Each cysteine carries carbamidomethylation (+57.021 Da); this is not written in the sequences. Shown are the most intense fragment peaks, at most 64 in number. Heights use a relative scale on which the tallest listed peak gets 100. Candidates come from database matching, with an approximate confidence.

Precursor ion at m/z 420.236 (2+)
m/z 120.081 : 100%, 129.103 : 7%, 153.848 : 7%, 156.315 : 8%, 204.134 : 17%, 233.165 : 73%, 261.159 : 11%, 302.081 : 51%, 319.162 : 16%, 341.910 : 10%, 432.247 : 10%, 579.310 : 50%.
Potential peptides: {"FLFIDGK": "99%"}
Modifications: none | Chemical formula: C42H62N8O10 | Calculated mass: 838.4589 Da | From protein: Uncharacterized protein (BSQ49_07255, A0A3Q8CCF8) | Location: 196-202 | Protein's organism: Liquorilactobacillus hordei | Measured neutral mass: 838.457 Da
Peaks accounted for: 120.081 imm. F, 129.103 y1-H2O+, 204.134 y2+, 233.165 a2+, 261.159 b2+, 319.162 y3+, 432.247 y4+, 579.310 y5+

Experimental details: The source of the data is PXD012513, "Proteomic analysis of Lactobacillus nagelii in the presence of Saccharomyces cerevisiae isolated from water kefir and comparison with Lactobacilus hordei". Sample details: organism: Liquorilactobacillus hordei; strain: TMW 1.1822; material: whole culture cells; treatment: none (single culture); time: 10 hour; medium: water kefir medium. The proteins were cleaved with trypsin. Fragmentation was carried out by HCD, with Q Exactive HF as the instrument.